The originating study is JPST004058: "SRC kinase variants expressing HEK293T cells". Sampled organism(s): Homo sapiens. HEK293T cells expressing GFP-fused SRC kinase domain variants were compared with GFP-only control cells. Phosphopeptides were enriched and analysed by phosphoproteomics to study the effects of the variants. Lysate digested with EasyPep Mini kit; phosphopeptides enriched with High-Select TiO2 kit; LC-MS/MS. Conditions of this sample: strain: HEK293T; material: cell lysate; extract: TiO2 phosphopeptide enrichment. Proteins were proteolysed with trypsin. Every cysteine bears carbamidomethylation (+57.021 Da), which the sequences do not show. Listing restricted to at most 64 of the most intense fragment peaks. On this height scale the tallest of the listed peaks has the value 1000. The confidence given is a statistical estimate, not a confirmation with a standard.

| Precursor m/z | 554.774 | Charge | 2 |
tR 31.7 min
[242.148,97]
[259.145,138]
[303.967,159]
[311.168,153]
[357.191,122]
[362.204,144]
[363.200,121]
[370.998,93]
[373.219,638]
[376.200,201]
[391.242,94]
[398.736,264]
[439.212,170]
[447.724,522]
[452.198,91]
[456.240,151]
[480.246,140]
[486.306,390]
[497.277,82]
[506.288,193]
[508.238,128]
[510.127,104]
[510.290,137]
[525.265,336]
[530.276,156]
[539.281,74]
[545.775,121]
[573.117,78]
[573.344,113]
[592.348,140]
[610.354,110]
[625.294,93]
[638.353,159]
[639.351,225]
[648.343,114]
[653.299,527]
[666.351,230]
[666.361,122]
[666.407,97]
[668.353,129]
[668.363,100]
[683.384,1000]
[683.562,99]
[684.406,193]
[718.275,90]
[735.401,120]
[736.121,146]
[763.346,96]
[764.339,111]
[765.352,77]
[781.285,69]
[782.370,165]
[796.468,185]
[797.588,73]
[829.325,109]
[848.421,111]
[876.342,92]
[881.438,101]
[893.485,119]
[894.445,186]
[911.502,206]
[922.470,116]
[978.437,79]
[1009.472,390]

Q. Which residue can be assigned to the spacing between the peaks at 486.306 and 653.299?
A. The step is 166.993; serine (S) with phosphorylation has residue mass 166.998 and matches it.

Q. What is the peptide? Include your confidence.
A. VDLQS[Phospho]LPTR - 99%

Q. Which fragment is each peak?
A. 242.15 -> internal LQ, 259.15 -> y2-NH3, 373.22 -> y3, 398.74 -> y7-H3PO4^2, 439.21 -> b4-NH3, 447.72 -> y7^2, 456.24 -> b4, 486.31 -> y4, 525.27 -> b5-H3PO4, 545.78 -> precursor-H2O^2, 638.35 -> b6-H3PO4, 653.30 -> y5, 683.38 -> y6-H3PO4, 735.40 -> b7-H3PO4, 763.35 -> y6-H2O, 764.34 -> y6-NH3, 796.47 -> y7-H3PO4, 894.45 -> y7, 911.50 -> y8-H3PO4, 1009.47 -> y8

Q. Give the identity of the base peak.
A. The identity of the m/z 683.384 peak is y6-H3PO4: the last 6 residues (QSLPTR), charge 1+ after loss of phosphoric acid.

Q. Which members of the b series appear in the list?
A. b4.

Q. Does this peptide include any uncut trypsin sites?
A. None present.